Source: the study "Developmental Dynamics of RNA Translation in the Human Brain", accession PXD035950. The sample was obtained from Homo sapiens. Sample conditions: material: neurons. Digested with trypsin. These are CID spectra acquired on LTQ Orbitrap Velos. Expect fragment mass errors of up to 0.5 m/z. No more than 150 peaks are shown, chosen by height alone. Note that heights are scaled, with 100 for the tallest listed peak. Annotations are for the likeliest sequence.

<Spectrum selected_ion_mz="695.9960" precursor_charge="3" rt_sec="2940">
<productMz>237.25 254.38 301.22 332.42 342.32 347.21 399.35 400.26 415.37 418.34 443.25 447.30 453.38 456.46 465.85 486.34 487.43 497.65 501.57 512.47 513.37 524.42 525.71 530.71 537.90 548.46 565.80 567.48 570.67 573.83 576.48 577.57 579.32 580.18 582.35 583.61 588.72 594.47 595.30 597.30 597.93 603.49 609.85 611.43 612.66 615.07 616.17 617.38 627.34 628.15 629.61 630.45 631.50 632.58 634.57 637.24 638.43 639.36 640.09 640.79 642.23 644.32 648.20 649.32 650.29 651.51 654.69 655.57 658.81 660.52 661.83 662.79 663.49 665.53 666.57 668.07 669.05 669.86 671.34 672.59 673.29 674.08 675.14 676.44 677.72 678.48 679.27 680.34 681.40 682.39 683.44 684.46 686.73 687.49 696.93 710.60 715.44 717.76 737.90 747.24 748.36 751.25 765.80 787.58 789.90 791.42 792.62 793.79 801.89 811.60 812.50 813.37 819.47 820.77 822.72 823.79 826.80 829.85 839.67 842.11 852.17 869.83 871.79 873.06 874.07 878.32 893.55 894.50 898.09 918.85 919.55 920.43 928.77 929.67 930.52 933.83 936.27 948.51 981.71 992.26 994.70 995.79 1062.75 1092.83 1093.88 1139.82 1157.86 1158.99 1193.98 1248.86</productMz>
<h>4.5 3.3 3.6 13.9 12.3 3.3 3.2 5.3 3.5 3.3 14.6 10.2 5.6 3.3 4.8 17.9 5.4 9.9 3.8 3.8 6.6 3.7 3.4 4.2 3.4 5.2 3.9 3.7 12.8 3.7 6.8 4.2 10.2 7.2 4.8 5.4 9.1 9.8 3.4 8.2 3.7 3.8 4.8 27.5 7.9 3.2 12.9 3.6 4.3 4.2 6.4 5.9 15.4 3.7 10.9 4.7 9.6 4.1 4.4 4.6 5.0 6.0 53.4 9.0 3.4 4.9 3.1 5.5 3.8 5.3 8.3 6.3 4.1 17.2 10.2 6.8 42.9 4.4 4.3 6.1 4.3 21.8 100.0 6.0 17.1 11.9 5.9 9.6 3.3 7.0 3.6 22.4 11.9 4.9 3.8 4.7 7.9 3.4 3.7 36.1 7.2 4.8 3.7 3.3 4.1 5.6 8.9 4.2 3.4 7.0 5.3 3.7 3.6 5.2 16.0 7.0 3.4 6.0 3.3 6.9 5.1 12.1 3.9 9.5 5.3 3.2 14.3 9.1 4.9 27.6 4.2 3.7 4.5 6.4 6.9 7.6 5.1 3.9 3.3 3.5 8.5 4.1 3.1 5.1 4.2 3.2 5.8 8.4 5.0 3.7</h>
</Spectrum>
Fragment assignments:
  332.42 y3
  447.30 y4
  893.55 y8
  994.70 y9
  579.32 y10++
  648.20 y11++
  747.24 y13++
  822.72 y14++
  873.06 y15++
  342.32 b3
  443.25 b4
  594.47 b5
  792.62 b7
  597.30 b10++
  595.30 b5 M+1
  793.79 b7 M+1
  894.50 y8 M+1
  995.79 y9 M+1
Call: RGQTC(triox)VVHYTGM(ox)LEDGKK
Certainty: 0.90
Elemental formula: C85H140N26O31S2
Calculated mass: 2084.9619 Da
Precursor mass error: +2.0 ppm
Explained intensity: 20%
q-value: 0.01
Neutral mass: 2084.966 Da